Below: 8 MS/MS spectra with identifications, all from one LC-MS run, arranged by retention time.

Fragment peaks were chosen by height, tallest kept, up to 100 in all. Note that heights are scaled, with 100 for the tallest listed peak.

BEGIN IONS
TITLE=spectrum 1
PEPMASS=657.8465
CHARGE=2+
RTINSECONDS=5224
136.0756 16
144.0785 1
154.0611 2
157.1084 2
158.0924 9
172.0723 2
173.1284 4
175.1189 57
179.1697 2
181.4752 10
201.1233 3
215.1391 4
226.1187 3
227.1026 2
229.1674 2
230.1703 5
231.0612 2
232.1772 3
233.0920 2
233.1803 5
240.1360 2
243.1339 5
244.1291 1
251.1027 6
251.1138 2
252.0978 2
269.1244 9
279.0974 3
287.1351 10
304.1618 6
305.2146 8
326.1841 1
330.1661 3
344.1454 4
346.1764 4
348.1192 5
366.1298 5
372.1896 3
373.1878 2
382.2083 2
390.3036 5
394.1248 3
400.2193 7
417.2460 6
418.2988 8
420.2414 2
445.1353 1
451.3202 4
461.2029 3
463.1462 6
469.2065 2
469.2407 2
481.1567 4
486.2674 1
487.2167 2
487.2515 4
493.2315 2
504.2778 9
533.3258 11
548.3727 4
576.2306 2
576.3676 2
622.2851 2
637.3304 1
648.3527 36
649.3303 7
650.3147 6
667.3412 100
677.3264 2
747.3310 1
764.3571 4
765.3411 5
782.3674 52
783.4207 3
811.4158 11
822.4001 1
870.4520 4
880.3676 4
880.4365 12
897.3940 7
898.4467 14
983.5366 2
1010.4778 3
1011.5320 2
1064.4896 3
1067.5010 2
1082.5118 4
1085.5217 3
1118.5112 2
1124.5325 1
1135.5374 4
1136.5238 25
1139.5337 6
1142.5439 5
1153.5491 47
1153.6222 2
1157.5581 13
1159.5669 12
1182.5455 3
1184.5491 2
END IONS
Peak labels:
- 175.1189: y1 +R
- 304.1618: y2 +E
- 417.2460: y3 +L
- 504.2778: y4 +S
- 667.3412: y5 +Y
- 782.3674: y6 +D
- 897.3940: y7 +D
- 418.2988: b1 +[TMTpro]-L
- 533.3258: b2 +D
- 648.3527: b3 +D
- 811.4158: b4 +Y
- 898.4467: b5 +S
- 1011.5320: b6 +L
- 157.1084: y1-18
- 158.0924: y1-17
- 287.1351: y2-17
- 400.2193: y3-17
- 486.2674: y4-18
- 487.2515: y4-17
- 244.1291: y4-17^2+
- 650.3147: y5-17
- 764.3571: y6-18
- 765.3411: y6-17
- 880.3676: y7-17
- 880.4365: b5-18
- 390.3036: a1
- 783.4207: a4
- 870.4520: a5
- 983.5366: a6
- 649.3303: prec-17^2+
- 173.1284: int(SL-28)
- 201.1233: int(SL)
- 215.1391: int(LE-28)
- 231.0612: int(DD)
- 233.0920: int(YS-18)
- 243.1339: int(LE)
- 251.1027: int(YS)
- 279.0974: int(DY)
- 330.1661: int(SLE)
- 348.1192: int(DYS-18)
- 366.1298: int(DYS)
- 394.1248: int(DDY)
- 481.1567: int(DDYS)
- 493.2315: int(YSLE)
- 136.0756: imm(Y)
- 305.2146: tag ion
Assignment: [TMTpro]-LDDYSLER
Confidence: very high

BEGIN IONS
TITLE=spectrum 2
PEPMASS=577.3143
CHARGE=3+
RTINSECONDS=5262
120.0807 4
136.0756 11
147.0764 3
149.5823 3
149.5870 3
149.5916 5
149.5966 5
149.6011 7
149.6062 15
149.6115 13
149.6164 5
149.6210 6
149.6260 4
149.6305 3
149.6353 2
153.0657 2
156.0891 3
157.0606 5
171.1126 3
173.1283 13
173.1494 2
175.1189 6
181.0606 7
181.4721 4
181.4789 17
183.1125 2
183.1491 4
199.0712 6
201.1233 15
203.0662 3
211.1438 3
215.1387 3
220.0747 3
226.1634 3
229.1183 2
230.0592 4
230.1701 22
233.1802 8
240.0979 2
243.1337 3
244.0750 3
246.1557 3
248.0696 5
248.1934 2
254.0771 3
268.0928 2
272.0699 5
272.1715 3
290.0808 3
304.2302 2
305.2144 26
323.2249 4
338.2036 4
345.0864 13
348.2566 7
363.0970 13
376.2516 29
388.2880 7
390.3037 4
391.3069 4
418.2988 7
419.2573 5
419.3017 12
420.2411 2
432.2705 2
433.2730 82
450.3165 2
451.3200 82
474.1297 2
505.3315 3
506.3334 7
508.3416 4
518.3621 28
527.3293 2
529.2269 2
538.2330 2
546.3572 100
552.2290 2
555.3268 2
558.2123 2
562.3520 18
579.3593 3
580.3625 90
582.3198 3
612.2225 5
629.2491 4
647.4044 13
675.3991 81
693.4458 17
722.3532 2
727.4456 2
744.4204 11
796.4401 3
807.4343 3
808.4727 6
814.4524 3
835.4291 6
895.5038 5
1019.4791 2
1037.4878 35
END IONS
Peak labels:
- 451.3200: y1 +K[TMTpro]
- 226.1634: y1^2+
- 580.3625: y2 +E
- 693.4458: y3 +I
- 808.4727: y4 +D
- 895.5038: y5 +S
- 376.2516: b1 +[TMTpro]-A
- 433.2730: b2 +G
- 546.3572: b3 +L
- 675.3991: b4 +E
- 835.4291: b5 +C[Carbamidomethyl]
- 1037.4878: b7 +SD
- 562.3520: y2-18
- 1019.4791: b7-18
- 348.2566: a1
- 518.3621: a3
- 647.4044: a4
- 807.4343: a5
- 171.1126: int(GL)
- 201.1233: int(DI-28)
- 203.0662: int(SD)
- 215.1387: int(LE-28)
- 220.0747: int(C[Carbamidomethyl]S-28)
- 229.1183: int(DI)
- 230.0592: int(C[Carbamidomethyl]S-18)
- 243.1337: int(LE)
- 248.0696: int(C[Carbamidomethyl]S)
- 272.0699: int(EC[Carbamidomethyl]-18)
- 290.0808: int(EC[Carbamidomethyl])
- 345.0864: int(C[Carbamidomethyl]SD-18)
- 363.0970: int(C[Carbamidomethyl]SD)
- 305.2144: tag ion
Assignment: [TMTpro]-AGLEC[Carbamidomethyl]SDIEK[TMTpro]
Confidence: very high

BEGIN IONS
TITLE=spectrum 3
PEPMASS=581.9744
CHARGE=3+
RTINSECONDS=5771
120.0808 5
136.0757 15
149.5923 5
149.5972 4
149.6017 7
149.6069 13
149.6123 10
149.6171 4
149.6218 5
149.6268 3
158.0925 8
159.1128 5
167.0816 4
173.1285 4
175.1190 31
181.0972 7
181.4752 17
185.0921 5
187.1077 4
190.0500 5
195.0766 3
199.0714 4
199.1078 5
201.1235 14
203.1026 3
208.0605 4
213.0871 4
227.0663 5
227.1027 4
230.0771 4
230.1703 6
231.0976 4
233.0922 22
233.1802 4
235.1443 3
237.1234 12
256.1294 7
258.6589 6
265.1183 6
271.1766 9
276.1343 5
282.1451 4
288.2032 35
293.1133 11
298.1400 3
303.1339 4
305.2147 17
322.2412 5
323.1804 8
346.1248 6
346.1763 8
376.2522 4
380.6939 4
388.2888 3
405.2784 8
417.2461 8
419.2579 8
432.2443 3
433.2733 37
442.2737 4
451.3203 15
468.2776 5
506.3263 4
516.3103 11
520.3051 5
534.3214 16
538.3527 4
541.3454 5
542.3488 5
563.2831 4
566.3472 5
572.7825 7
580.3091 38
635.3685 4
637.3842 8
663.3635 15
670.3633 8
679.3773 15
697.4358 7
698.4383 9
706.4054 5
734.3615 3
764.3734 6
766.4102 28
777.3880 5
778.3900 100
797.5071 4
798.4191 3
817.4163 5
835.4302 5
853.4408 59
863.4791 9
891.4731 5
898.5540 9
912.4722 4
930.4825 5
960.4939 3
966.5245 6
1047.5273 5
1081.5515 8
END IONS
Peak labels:
- 175.1190: y1 +R
- 288.2032: y2 +I
- 417.2461: y3 +E
- 580.3091: y4 +Y
- 679.3773: y5 +V
- 766.4102: y6 +S
- 853.4408: y7 +S
- 966.5245: y8 +I
- 1081.5515: y9 +D
- 433.2733: b1 +[TMTpro]-Q
- 534.3214: b2 +T
- 663.3635: b3 +E
- 778.3900: b4 +D
- 891.4731: b5 +I
- 158.0925: y1-17
- 271.1766: y2-17
- 563.2831: y4-17
- 282.1451: y4-17^2+
- 835.4302: y7-18
- 516.3103: b2-18
- 960.4939: b6-18
- 1047.5273: b7-18
- 405.2784: a1
- 506.3263: a2
- 635.3685: a3
- 863.4791: a5
- 159.1128: int(SV-28)
- 173.1285: int(IS-28)
- 187.1077: int(SV)
- 201.1235: int(IS)
- 203.1026: int(TE-28)
- 213.0871: int(TE-18)
- 231.0976: int(TE)
- 265.1183: int(YE-28)
- 293.1133: int(YE)
- 346.1248: int(TED)
- 136.0757: imm(Y)
- 305.2147: tag ion
Assignment: [TMTpro]-QTEDISSVYEIR
Confidence: very high

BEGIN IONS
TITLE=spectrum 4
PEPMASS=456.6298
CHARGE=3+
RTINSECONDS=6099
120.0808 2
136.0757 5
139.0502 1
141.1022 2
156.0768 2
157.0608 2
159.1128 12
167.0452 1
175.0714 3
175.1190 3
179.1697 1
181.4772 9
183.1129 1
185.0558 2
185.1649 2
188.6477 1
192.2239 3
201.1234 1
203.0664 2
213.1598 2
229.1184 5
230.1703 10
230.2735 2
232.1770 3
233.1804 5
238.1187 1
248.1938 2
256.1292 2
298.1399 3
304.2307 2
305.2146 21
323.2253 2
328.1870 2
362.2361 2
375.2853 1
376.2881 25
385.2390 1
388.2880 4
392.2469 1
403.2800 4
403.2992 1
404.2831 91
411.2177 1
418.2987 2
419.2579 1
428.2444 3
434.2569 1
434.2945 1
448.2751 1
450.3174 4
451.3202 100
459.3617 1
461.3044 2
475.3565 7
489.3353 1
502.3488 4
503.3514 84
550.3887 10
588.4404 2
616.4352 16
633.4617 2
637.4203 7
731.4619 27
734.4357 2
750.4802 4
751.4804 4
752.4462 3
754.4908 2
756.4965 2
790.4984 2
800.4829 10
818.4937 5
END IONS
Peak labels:
- 451.3202: y1 +K[TMTpro]
- 550.3887: y2 +V
- 637.4203: y3 +S
- 752.4462: y4 +D
- 404.2831: b1 +[TMTpro]-V
- 503.3514: b2 +V
- 616.4352: b3 +L
- 731.4619: b4 +D
- 818.4937: b5 +S
- 434.2945: y1-17
- 734.4357: y4-18
- 800.4829: b5-18
- 376.2881: a1
- 475.3565: a2
- 588.4404: a3
- 790.4984: a5
- 175.0714: int(DS-28)
- 185.0558: int(DS-18)
- 185.1649: int(VL-28)
- 201.1234: int(LD-28)
- 203.0664: int(DS)
- 213.1598: int(VL)
- 229.1184: int(LD)
- 328.1870: int(VLD)
- 305.2146: tag ion
Assignment: [TMTpro]-VVLDSVK[TMTpro]
Confidence: very high

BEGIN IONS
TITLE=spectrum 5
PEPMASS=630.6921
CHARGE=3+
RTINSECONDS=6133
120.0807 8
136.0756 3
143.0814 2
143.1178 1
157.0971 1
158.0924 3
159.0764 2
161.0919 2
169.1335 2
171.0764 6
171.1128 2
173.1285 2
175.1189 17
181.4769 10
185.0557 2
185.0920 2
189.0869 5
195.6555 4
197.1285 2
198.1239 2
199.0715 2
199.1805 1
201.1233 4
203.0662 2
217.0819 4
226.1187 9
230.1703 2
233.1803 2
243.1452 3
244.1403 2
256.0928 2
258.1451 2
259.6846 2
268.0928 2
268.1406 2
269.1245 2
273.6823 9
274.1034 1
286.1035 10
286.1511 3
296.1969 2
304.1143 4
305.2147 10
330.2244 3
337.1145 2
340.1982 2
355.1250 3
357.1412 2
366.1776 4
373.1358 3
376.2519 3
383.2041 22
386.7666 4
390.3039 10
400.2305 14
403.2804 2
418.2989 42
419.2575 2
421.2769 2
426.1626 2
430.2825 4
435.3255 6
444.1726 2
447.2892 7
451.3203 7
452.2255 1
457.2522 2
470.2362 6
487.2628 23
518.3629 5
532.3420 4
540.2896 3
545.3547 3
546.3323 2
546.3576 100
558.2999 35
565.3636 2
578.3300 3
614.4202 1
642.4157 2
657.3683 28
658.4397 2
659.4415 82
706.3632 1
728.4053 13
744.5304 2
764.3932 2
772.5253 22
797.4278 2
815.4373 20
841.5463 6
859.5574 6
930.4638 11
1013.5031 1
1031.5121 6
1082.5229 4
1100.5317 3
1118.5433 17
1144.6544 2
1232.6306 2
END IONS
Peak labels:
- 175.1189: y1 +R
- 400.2305: y3 +PQ
- 487.2628: y4 +S
- 558.2999: y5 +A
- 657.3683: y6 +V
- 728.4053: y7 +A
- 815.4373: y8 +S
- 930.4638: y9 +D
- 1031.5121: y10 +T
- 1118.5433: y11 +S
- 418.2989: b1 +[TMTpro]-I
- 546.3576: b2 +Q
- 659.4415: b3 +I
- 772.5253: b4 +I
- 859.5574: b5 +S
- 158.0924: y1-17
- 286.1511: y2-17
- 383.2041: y3-17
- 470.2362: y4-17
- 540.2896: y5-18
- 797.4278: y8-18
- 1013.5031: y10-18
- 1100.5317: y11-18
- 642.4157: b3-17
- 841.5463: b5-18
- 1144.6544: b8-18
- 390.3039: a1
- 518.3629: a2
- 744.5304: a4
- 143.1178: int(AV-28)
- 157.0971: int(SP-28)
- 159.0764: int(SA)
- 161.0919: int(ST-28)
- 171.0764: int(ST-18)
- 171.1128: int(AV)
- 173.1285: int(IS-28)
- 185.0557: int(DS-18)
- 185.0920: int(SP)
- 189.0869: int(ST)
- 198.1239: int(PQ-28)
- 199.0715: int(TD-18)
- 201.1233: int(IS)
- 203.0662: int(DS)
- 217.0819: int(TD)
- 226.1187: int(PQ)
- 256.0928: int(DSA-18)
- 258.1451: int(SAV)
- 274.1034: int(DSA)
- 286.1035: int(STD-18)
- 304.1143: int(STD)
- 305.2147: tag ion
Assignment: [TMTpro]-IQIISTDSAVASPQR
Confidence: very high

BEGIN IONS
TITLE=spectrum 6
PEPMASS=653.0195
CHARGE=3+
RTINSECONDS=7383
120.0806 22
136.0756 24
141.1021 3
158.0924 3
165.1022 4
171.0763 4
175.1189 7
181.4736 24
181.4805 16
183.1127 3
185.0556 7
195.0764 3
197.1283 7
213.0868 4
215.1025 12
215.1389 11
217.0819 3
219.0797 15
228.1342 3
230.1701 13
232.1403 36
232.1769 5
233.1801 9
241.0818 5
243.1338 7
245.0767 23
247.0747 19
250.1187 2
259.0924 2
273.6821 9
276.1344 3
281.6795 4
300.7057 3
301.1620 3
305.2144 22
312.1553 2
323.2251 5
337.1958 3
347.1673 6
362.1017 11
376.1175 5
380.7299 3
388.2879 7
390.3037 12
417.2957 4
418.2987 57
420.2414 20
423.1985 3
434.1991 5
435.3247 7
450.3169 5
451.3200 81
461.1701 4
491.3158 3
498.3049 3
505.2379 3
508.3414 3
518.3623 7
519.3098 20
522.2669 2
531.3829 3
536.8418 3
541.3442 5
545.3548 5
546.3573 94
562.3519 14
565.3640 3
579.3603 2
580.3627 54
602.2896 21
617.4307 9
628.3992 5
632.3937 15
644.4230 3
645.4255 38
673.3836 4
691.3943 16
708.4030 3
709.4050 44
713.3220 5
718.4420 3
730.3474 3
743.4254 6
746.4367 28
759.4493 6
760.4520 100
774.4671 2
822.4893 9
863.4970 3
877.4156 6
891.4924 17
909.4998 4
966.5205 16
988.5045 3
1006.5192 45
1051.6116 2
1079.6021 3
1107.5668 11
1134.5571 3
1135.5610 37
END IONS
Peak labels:
- 451.3200: y1 +K[TMTpro]
- 580.3627: y2 +E
- 709.4050: y3 +E
- 822.4893: y4 +L
- 418.2987: b1 +[TMTpro]-L
- 546.3573: b2 +Q
- 645.4255: b3 +V
- 760.4520: b4 +D
- 891.4924: b5 +M
- 1006.5192: b6 +D
- 1135.5610: b7 +E
- 562.3519: y2-18
- 281.6795: y2-18^2+
- 691.3943: y3-18
- 628.3992: b3-17
- 743.4254: b4-17
- 988.5045: b6-18
- 390.3037: a1
- 518.3623: a2
- 617.4307: a3
- 863.4970: a5
- 1107.5668: a7
- 215.1025: int(VD)
- 215.1389: int(EL-28)
- 217.0819: int(DE-28)
- 219.0797: int(DM-28)
- 228.1342: int(QV)
- 241.0818: int(EE-18)
- 243.1338: int(EL)
- 245.0767: int(DE)
- 247.0747: int(DM)
- 259.0924: int(EE)
- 362.1017: int(DMD)
- 376.1175: int(MDE)
- 461.1701: int(VDMD)
- 305.2144: tag ion
Assignment: [TMTpro]-LQVDMDELEEK[TMTpro]
Confidence: very high

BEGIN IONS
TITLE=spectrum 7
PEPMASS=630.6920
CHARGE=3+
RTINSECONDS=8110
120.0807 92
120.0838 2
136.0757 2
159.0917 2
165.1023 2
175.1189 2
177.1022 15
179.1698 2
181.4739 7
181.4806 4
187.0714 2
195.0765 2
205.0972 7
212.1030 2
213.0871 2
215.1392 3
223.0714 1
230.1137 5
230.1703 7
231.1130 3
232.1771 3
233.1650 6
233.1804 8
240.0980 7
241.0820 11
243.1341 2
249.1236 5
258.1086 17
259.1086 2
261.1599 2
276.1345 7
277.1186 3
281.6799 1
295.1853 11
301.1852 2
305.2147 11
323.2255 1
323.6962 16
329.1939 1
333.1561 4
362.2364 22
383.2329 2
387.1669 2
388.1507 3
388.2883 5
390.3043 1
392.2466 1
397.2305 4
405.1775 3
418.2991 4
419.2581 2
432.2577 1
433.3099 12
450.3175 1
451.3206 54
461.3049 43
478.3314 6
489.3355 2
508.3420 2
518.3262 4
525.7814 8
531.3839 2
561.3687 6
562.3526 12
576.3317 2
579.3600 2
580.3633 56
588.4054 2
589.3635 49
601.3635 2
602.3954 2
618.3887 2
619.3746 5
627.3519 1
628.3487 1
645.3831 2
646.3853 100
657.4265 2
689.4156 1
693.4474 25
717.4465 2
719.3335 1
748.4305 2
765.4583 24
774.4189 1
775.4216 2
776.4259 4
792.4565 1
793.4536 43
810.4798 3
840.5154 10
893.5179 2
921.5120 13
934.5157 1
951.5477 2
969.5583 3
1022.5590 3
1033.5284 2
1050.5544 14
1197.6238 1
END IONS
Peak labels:
- 451.3206: y1 +K[TMTpro]
- 580.3633: y2 +E
- 693.4474: y3 +L
- 840.5154: y4 +F
- 969.5583: y5 +E
- 362.2364: b1 +[TMTpro]-G
- 461.3049: b2 +V
- 589.3635: b3 +Q
- 646.3853: b4 +G
- 793.4536: b5 +F
- 921.5120: b6 +Q
- 1050.5544: b7 +E
- 1197.6238: b8 +F
- 562.3526: y2-18
- 281.6799: y2-18^2+
- 951.5477: y5-18
- 776.4259: b5-17
- 1033.5284: b7-17
- 433.3099: a2
- 561.3687: a3
- 618.3887: a4
- 765.4583: a5
- 893.5179: a6
- 1022.5590: a7
- 177.1022: int(GF-28)
- 205.0972: int(GF)
- 215.1392: int(LE-28)
- 230.1137: int(QE-28)
- 233.1650: int(FL-28)
- 240.0980: int(QE-18)
- 243.1341: int(LE)
- 249.1236: int(EF-28)
- 258.1086: int(QE)
- 259.1086: int(EF-18)
- 261.1599: int(FL)
- 276.1345: int(FQ)
- 277.1186: int(EF)
- 333.1561: int(QGF)
- 387.1669: int(FQE-18)
- 405.1775: int(FQE)
- 120.0807: imm(F)
- 305.2147: tag ion
Assignment: [TMTpro]-GVQGFQEFLEK[TMTpro]
Confidence: very high

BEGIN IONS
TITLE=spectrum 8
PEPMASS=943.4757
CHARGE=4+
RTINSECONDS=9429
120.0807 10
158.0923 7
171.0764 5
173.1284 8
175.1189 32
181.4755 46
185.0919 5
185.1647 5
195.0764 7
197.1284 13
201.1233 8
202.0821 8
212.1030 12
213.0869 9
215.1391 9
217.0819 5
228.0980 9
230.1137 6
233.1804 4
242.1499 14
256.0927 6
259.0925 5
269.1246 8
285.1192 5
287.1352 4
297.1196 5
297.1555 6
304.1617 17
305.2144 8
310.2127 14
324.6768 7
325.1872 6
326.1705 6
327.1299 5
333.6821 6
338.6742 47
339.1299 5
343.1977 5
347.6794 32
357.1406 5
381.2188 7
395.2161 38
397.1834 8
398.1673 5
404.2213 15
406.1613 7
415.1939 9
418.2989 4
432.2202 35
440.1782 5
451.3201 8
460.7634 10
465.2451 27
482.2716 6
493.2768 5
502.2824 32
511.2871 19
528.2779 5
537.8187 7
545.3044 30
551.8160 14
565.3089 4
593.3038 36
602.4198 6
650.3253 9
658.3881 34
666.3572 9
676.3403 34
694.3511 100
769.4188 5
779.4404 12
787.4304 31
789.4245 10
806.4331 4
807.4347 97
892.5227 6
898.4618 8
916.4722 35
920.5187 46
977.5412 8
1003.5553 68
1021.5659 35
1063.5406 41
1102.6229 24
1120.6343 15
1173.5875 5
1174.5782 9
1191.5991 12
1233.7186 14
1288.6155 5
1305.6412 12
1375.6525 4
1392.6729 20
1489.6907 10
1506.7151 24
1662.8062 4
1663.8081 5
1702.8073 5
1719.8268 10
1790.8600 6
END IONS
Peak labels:
- 175.1189: y1 +R
- 304.1617: y2 +E
- 432.2202: y3 +Q
- 545.3044: y4 +L
- 658.3881: y5 +L
- 787.4304: y6 +E
- 916.4722: y7 +E
- 1063.5406: y8 +F
- 1191.5991: y9 +Q
- 1305.6412: y10 +N
- 1392.6729: y11 +S
- 1506.7151: y12 +N
- 1662.8062: y14 +GV
- 1719.8268: y15 +G
- 1790.8600: y16 +A
- 1375.6525: y26^2+
- 465.2451: b1 +[TMTpro]-C[Carbamidomethyl]
- 593.3038: b2 +Q
- 694.3511: b3 +T
- 807.4347: b4 +L
- 920.5187: b5 +L
- 1021.5659: b6 +T
- 1120.6343: b7 +V
- 1233.7186: b8 +L
- 158.0923: y1-17
- 287.1352: y2-17
- 415.1939: y3-17
- 528.2779: y4-17
- 769.4188: y6-18
- 898.4618: y7-18
- 1173.5875: y9-18
- 1174.5782: y9-17
- 1288.6155: y10-17
- 1489.6907: y12-17
- 1702.8073: y15-17
- 676.3403: b3-18
- 789.4245: b4-18
- 1003.5553: b6-18
- 1102.6229: b7-18
- 565.3089: a2
- 666.3572: a3
- 779.4404: a4
- 892.5227: a5
- 173.1284: int(TV-28)
- 197.1284: int(TL-18)
- 201.1233: int(TV)
- 202.0821: int(NS)
- 212.1030: int(QT-18)
- 215.1391: int(TL)
- 217.0819: int(SE)
- 230.1137: int(QT)
- 242.1499: int(LQ)
- 259.0925: int(EE)
- 325.1872: int(QTL-18)
- 343.1977: int(QTL)
- 406.1613: int(FEE)
- 120.0807: imm(F)
- 305.2144: tag ion
- 1663.8081: y14 isotope
Assignment: [TMTpro]-C[Carbamidomethyl]QTLLTVLQTSGTGSEAGGVNSNQFEELLQER
Confidence: very high

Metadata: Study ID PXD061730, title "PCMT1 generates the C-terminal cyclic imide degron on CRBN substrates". The study covers Homo sapiens and Mus musculus. Conditions of this sample: run type: fraction series; material: hippocampus; tmt channels: wild type and Crbn knockout mice (4 each); fraction: 14. Enzyme used for proteolysis: trypsin. Precursors were fragmented using HCD; instrument: Orbitrap Eclipse.